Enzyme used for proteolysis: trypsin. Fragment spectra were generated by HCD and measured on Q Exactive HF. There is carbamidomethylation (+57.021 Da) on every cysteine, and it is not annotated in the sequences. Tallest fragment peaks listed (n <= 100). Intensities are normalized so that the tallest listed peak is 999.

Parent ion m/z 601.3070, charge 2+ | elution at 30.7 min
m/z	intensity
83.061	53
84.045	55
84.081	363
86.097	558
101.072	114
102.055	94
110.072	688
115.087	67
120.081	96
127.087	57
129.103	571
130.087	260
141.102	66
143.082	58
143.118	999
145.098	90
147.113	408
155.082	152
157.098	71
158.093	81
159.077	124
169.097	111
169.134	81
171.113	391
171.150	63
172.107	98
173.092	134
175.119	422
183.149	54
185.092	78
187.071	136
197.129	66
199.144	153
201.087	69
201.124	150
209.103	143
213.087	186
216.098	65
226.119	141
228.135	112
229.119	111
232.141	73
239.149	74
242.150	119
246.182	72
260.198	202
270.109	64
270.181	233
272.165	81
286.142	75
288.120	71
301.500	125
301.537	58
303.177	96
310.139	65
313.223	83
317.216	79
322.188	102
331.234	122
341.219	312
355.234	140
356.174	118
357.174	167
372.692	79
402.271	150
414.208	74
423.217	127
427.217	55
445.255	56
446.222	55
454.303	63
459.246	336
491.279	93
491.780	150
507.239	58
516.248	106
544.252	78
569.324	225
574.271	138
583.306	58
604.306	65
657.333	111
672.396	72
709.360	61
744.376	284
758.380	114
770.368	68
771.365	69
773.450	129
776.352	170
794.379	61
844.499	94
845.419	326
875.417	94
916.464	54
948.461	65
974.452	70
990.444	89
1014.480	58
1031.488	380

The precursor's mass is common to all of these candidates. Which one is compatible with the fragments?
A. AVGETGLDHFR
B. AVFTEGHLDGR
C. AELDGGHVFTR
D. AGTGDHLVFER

Result: A, AVGETGLDHFR. Tally of matched b and y ions: 14 for A, 5 for B, 2 for C and 2 for D.

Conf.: strong, 90%
Assignments: 175.119 (y1) | 322.188 (y2) | 459.246 (y3) | 574.271 (y4) | 744.376 (y6) | 372.692 (y6++) | 845.419 (y7) | 423.217 (y7++) | 974.452 (y8) | 1031.488 (y9) | 516.248 (y9++) | 171.113 (b2) | 228.135 (b3) | 357.174 (b4) | 158.093 (y1-NH3) | 414.208 (y7-H2O++) | 1014.480 (y9-NH3) | 507.239 (y9-H2O++) | 143.118 (a2) | 270.109 (int GET-H2O) | 288.120 (int GET) | 84.045 (imm(E-H2O)) | 86.097 (imm(L/I)) | 102.055 (imm(E)) | 110.072 (imm(H)) | 120.081 (imm(F))